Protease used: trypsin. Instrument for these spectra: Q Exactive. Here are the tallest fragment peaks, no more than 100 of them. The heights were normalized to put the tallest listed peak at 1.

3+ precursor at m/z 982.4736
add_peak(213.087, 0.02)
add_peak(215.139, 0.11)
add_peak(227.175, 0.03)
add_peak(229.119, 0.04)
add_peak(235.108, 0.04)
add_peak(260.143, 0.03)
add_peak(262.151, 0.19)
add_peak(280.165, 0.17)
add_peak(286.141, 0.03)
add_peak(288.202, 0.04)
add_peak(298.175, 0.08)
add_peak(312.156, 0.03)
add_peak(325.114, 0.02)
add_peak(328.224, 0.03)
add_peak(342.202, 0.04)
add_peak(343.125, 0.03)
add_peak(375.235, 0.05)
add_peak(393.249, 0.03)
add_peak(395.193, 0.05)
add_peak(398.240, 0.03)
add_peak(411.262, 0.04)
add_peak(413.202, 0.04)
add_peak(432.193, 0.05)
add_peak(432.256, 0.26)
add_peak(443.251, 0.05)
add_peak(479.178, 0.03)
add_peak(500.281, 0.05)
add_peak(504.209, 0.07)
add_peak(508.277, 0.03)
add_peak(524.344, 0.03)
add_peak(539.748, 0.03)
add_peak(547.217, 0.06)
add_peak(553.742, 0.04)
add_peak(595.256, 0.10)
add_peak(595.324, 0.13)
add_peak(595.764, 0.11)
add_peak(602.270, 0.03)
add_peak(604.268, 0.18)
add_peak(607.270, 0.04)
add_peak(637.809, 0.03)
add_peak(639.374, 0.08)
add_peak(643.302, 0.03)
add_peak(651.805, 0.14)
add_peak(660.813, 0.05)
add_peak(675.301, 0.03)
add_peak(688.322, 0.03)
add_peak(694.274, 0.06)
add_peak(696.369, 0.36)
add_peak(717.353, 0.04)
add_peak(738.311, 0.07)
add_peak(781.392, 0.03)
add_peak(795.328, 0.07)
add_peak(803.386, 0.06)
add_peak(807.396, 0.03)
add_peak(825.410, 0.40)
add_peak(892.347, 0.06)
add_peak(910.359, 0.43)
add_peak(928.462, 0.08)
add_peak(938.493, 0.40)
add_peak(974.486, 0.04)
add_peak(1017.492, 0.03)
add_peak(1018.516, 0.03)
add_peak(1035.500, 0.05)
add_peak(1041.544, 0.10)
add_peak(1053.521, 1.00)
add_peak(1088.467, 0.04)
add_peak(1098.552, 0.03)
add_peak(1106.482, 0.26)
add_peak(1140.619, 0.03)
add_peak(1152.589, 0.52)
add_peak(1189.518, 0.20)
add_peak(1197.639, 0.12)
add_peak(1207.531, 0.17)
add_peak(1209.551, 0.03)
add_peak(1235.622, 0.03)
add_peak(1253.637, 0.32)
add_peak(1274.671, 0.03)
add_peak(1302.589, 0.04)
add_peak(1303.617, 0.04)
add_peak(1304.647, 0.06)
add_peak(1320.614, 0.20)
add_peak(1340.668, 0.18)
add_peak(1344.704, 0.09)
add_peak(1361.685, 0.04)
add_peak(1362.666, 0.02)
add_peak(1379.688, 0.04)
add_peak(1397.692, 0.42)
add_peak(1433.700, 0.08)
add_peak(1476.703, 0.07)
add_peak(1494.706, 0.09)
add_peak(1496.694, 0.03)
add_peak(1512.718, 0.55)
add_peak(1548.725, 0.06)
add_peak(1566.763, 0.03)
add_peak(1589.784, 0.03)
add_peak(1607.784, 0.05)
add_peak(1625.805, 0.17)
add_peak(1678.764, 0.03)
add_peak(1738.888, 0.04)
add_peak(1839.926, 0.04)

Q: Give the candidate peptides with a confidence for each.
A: GDMKDFTDPVTLLDGSTVDLETYGISR [firm]

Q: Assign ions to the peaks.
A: 1053.52: y9; 1512.72: y14; 1152.59: y10; 910.36: b8; 1397.69: y13; 825.41: y7; 938.49: y8; 696.37: y6; 1253.64: y11; 1106.48: b10; 432.26: y4; 1189.52: b11-18; 1320.61: b12; 262.15: y2; 1340.67: y12; 604.27: b11^2+; 1625.81: y15; 280.17: int. PVT-18; 1207.53: b11; 651.81: b12-18^2+; 595.32: y5; 215.14: int. TL; 1494.71: y14-18; 1433.70: b13; 298.18: int. PVT; 639.37: int. PVTLLD; 795.33: b7; 504.21: b9^2+; 1548.73: b14; 892.35: b8-18; 547.22: b5; 1035.50: y9-18; 1607.78: y15-18; 443.25: int. TLLD; 660.81: b12^2+; 375.24: y3; 432.19: b4; 1738.89: y16; 413.20: int. TDPV; 1839.93: y17; 411.26: int. PVTL; 1379.69: y13-18; 1088.47: b10-18; 553.74: b10^2+; 717.35: b13^2+; 342.20: int. LLD; 229.12: int. LD; 524.34: int. PVTLL; 260.14: int. MK; 479.18: int. DFTD; 286.14: int. LDG; 807.40: y7-18; 312.16: int. DPV; 227.18: int. LL; 328.22: int. TLL; 1235.62: y11-18; 213.09: int. DP

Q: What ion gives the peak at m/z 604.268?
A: That peak, m/z 604.268, is b11^2+: the first 11 residues (GDMKDFTDPVT), charge 2+.